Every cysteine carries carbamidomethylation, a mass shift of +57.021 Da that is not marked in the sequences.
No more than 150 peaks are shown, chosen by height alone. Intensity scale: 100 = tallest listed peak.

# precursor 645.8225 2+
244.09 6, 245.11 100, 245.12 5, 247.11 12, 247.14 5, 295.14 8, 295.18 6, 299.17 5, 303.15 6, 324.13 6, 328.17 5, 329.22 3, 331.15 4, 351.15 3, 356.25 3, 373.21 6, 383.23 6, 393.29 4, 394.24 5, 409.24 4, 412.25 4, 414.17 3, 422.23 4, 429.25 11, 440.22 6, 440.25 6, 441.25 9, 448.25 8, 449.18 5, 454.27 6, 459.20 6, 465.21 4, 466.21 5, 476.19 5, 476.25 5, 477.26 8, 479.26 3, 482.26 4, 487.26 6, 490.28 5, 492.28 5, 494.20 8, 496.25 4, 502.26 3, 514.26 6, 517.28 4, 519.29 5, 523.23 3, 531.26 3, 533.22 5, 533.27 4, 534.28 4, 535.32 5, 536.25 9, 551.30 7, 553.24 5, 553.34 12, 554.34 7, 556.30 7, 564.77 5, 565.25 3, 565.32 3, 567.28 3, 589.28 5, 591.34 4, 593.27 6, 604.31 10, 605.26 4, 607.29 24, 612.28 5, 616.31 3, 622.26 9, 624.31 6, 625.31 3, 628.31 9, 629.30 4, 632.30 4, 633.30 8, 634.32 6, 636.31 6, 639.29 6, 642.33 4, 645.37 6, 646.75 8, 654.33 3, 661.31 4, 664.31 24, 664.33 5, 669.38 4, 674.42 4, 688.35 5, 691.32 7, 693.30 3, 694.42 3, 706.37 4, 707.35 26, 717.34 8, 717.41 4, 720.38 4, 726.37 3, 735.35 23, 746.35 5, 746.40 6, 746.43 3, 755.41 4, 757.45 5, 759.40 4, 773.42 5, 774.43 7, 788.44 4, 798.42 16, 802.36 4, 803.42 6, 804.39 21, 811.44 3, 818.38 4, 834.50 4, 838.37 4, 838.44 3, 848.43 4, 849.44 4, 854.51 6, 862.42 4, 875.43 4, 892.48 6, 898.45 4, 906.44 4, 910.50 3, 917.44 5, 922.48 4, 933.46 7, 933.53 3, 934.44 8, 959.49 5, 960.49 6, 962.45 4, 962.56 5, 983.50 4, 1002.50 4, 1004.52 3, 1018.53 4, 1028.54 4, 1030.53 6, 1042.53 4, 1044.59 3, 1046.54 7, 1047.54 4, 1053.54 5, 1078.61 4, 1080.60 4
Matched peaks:
y2 +PE: 245.11
y5 +PTI: 556.30
y9: 960.49
b4: 331.15
b5 +Y: 494.20
b6 +L: 607.29
b7 +G: 664.31
b8 +A: 735.35
b10 +PT: 933.46
b11 +I: 1046.54
b5-H2O: 476.19
b6-H2O: 589.28
b8-H2O: 717.34
a4: 303.15
a7: 636.31
a8: 707.35
internal-APTI: 383.23
internal-MGYL: 465.21
b11 iso1: 1047.54
Top hit: AAMGYLGAPTIPE
Probability correct: 99%
Modifications: none; Elemental formula: C58H91N13O18S; Error: -1.6 ppm; Intensity explained: 29%; From protein: Inosine-5'-monophosphate dehydrogenase (guaB, A0A0H3C768); Residues: 439-451; Neutral mass: 1289.630 Da; Stretches of unproven order: A1-G4, P9-T10, P12-E13

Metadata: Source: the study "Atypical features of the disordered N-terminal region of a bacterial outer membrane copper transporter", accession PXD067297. Biological source: Caulobacter vibrioides NA1000. Conditions of this sample: strain: NA1000; medium: PYE. Proteins were subjected to digestion with trypsin. Mass spectrometer: timsTOF Pro.